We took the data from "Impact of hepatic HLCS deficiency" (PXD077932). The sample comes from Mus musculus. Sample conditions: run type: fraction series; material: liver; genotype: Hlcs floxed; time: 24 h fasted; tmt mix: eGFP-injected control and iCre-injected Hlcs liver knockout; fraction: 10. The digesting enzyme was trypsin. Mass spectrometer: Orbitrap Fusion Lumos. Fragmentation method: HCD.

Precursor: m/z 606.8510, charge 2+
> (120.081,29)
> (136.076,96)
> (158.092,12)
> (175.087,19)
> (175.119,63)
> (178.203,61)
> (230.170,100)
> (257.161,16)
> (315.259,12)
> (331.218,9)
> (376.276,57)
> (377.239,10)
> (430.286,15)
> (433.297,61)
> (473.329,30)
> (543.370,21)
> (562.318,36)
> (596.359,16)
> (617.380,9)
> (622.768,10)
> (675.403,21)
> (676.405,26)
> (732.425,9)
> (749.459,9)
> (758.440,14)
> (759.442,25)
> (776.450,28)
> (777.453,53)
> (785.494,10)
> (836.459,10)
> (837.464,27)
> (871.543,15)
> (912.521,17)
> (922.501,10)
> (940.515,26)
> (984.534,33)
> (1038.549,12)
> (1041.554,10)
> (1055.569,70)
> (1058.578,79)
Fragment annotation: imm(F) 120.081; imm(Y) 136.076; y1-NH3 158.092; y1 175.119; whole tag 230.170; y2-NH3 257.161; b1 377.239; b3 562.318; b4 675.403; b5-H2O 758.440; b5 776.450; y7 836.459
Match: (tmt)-FGQLTYVR (confidence 99%)
PTMs: a TMT 6/10/11-plex tag on the N-terminus | Molecular formula: C54[13C]4H90N13[15N]O14 | Monoisotopic mass: 1211.6865 Da | Error: +0.7 ppm | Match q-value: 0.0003